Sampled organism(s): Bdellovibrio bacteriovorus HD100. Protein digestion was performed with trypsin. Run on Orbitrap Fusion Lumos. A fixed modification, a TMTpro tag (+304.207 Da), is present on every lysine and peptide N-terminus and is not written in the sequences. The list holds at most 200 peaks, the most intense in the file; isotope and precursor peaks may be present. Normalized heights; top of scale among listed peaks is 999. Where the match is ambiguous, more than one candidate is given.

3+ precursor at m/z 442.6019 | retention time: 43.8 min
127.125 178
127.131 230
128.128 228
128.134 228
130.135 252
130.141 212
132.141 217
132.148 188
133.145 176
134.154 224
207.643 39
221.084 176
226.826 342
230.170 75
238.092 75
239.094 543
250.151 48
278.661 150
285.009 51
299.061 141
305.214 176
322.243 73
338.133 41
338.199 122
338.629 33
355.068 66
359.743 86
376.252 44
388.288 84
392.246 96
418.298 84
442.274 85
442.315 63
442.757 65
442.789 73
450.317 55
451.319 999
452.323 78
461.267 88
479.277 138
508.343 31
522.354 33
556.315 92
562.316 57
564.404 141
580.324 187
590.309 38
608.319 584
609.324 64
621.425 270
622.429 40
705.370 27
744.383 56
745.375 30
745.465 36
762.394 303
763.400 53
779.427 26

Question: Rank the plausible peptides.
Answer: SSEPGIK
Probability correct: 0.99

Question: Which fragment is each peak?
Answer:
m/z 127.13: tag reporter
m/z 127.13: tag reporter
m/z 128.13: tag reporter
m/z 128.13: tag reporter
m/z 130.14: tag reporter
m/z 130.14: tag reporter
m/z 132.14: tag reporter
m/z 132.15: tag reporter
m/z 133.15: tag reporter
m/z 134.15: tag reporter
m/z 305.21: whole tag
m/z 359.74: y4++
m/z 392.25: b1
m/z 451.32: y1
m/z 452.32: y1 13C
m/z 461.27: b2-H2O
m/z 479.28: b2
m/z 564.40: y2
m/z 580.32: a3
m/z 590.31: b3-H2O
m/z 608.32: b3
m/z 609.32: b3 13C
m/z 621.43: y3
m/z 622.43: y3 13C
m/z 705.37: b4
m/z 744.38: b5-H2O
m/z 762.39: b5
m/z 763.40: b5 13C